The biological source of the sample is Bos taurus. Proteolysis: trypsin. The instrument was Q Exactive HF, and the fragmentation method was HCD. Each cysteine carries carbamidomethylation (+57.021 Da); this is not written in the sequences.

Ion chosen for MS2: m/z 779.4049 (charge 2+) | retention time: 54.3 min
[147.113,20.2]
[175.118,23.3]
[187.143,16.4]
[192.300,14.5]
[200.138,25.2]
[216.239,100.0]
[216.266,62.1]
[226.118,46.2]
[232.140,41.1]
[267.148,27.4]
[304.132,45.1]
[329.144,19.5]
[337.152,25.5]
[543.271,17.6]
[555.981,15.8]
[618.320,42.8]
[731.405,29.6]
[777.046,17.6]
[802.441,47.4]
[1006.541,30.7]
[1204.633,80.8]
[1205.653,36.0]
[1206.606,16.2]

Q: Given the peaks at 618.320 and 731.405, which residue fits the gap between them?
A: Subtraction gives 113.085, which matches the residue mass of leucine or isoleucine (L/I) (113.084).

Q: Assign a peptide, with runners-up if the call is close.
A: (pyro)-QNKPTGFALGSIEGR
Probability: 99%

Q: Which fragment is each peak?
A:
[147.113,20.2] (?)
[175.118,23.3] (y1)
[187.143,16.4] (?)
[192.300,14.5] (?)
[200.138,25.2] (?)
[216.239,100.0] (?)
[216.266,62.1] (?)
[226.118,46.2] (?)
[232.140,41.1] (y2)
[267.148,27.4] (?)
[304.132,45.1] (?)
[329.144,19.5] (?)
[337.152,25.5] (b3-17)
[543.271,17.6] (?)
[555.981,15.8] (?)
[618.320,42.8] (y6)
[731.405,29.6] (y7)
[777.046,17.6] (?)
[802.441,47.4] (y8)
[1006.541,30.7] (y10)
[1204.633,80.8] (y12)
[1205.653,36.0] (?)
[1206.606,16.2] (?)

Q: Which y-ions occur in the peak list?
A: y1, y2, y6, y7, y8, y10 and y12.

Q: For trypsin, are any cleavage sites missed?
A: It has none.

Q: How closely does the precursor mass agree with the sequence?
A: That is an error of +0.3 ppm, since the calculated m/z is 779.4046.